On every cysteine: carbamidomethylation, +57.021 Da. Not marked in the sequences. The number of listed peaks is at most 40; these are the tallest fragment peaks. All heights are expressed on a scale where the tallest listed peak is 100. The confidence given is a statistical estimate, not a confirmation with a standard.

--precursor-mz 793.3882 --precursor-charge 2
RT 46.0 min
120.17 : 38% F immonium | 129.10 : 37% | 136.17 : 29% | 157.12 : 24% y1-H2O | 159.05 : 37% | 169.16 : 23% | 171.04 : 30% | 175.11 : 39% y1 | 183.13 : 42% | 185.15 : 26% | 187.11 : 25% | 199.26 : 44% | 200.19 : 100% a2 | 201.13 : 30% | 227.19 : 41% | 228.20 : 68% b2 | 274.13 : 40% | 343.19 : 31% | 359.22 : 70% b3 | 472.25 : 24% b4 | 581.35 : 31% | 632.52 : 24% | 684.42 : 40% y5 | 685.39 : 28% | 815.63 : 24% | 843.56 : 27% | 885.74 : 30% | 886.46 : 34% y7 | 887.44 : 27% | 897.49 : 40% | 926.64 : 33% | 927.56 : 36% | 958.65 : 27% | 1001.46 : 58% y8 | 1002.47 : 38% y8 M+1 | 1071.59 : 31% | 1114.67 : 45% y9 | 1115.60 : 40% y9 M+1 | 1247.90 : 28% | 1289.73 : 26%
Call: NIMLIDSDSQFFR, probability 99%
Elemental formula: C70H108N18O22S; Monoisotopic mass: 1584.7606 Da; Bond coverage: 7 of 12; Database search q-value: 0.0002; From protein: Protein HflC (hflC, P57630); Protein positions: 287-299

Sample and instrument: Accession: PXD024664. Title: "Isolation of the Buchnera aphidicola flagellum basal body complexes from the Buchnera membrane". The origin of the sample is Buchnera aphidicola str. APS (Acyrthosiphon pisum). Buchnera cells isolated from pea aphids, lysed (lysozyme, EDTA, Triton, DNase), pH 10, 5000g spins, 30,000g pellet in TET buffer; SDS-PAGE bands excised; C18 nanoLC-MS/MS on Orbitrap Fusion, HCD; SEQUEST/Proteome Discoverer. Sample conditions: strain: APS (symbiont of Acyrthosiphon pisum); material: Buchnera cells isolated from pea aphids; host: Acyrthosiphon pisum line LSR1, 4th instar. Digestion enzyme: trypsin. These spectra were measured on Orbitrap Fusion. MS2 resolution: low (0.5 m/z tolerance).